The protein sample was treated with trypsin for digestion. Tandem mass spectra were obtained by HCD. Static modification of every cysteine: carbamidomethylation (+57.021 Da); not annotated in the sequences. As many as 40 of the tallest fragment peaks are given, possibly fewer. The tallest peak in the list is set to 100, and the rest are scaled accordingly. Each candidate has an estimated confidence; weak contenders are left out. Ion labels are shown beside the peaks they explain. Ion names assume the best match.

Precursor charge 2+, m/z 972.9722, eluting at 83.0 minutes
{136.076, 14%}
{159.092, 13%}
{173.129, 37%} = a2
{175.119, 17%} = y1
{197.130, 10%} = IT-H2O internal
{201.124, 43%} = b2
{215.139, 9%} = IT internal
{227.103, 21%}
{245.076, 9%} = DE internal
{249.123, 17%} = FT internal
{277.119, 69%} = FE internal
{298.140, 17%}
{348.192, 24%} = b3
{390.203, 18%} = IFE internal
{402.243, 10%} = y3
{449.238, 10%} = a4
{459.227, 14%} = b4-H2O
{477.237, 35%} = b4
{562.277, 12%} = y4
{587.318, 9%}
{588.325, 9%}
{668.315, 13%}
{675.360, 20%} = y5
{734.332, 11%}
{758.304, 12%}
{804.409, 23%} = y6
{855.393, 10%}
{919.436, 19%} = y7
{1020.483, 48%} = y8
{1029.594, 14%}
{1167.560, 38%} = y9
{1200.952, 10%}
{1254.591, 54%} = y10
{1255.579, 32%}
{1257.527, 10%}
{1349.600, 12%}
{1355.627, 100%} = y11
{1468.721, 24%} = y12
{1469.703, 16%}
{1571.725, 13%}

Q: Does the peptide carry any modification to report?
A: No, there is none to report.

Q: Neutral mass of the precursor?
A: By the relation M = (m/z − 1.00728) × 2, M is 1943.930 Da.

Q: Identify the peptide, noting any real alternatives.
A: SIFEITSFTDELCNLR
Chance of being right: 0.99

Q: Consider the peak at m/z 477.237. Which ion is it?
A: m/z: 477.237 | Ion: b4 | Description: the first 4 residues (SIFE), charge 1+

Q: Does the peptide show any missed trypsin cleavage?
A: It has none.